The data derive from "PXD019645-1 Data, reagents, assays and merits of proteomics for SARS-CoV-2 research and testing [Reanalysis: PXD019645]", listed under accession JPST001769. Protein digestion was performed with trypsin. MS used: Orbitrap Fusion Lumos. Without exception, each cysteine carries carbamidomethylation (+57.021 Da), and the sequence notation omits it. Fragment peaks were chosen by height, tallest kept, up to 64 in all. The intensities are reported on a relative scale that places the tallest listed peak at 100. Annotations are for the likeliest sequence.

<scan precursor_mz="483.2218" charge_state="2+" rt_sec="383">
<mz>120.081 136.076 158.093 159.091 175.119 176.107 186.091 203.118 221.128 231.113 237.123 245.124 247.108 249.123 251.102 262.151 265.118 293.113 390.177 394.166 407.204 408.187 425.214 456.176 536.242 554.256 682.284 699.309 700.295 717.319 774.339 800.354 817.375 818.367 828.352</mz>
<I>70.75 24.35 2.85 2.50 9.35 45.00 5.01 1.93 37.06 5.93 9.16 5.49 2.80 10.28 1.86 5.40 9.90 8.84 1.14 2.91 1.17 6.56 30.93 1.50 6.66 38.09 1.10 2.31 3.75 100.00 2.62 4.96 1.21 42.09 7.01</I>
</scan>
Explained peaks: 175.12 y1, 262.15 y2, 425.21 y3, 554.26 y4, 717.32 y5, 818.37 y6, 249.12 b2, 158.09 y1-NH3, 245.12 y2-NH3, 407.20 y3-H2O, 408.19 y3-NH3, 536.24 y4-H2O, 699.31 y5-H2O, 700.30 y5-NH3, 800.35 y6-H2O, 231.11 b2-H2O, 221.13 a2, 237.12 int TY-CO, 247.11 int TY-H2O, 251.10 int YS, 265.12 int TY, 293.11 int YE, 456.18 int YEY, 120.08 immonium F, 136.08 immonium Y
Putative peptide: FTYEYSR, probability 0.99
Formula: C45H60N10O14; Calculated monoisotopic mass: 964.4290 Da; Mass error: +0.0 ppm; Share of listed intensity explained: 86%; Cleavages seen: 6 of 6; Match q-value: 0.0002; Measured neutral mass: 964.429 Da; Stretches of unproven order: none